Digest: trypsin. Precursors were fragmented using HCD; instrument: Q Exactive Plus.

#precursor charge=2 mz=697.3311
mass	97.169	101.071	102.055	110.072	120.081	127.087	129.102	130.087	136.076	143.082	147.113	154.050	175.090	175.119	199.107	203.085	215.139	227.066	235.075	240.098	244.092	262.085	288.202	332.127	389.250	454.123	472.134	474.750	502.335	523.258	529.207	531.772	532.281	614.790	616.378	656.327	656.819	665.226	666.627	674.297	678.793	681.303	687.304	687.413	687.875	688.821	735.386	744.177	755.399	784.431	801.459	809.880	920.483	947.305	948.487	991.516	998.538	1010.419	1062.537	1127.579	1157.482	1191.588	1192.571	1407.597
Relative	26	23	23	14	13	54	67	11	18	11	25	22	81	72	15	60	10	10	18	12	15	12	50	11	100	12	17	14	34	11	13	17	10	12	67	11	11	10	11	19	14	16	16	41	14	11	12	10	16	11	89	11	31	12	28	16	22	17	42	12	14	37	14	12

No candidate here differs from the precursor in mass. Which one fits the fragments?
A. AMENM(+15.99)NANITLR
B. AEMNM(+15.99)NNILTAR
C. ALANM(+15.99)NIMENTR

A: AMENM(+15.99)NANITLR. Match counts for b and y ions: 14 for A, 8 for B and 1 for C.

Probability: 99%
Ion assignments: 102.055 E immonium, 175.090 a2, 175.119 y1, 203.085 b2, 215.139 int. IT, 244.092 int. EN, 262.085 int. NM(+15.99), 288.202 y2, 332.127 b3, 389.250 y3, 474.750 y8++, 502.335 y4, 523.258 y9-NH3++, 529.207 b5-CH4SO, 531.772 y9++, 616.378 y5, 687.413 y6, 688.821 parent-NH3++, 784.431 y7-NH3, 801.459 y7, 948.487 y8, 998.538 y9-CH4SO, 1062.537 y9, 1127.579 y10-CH4SO, 1191.588 y10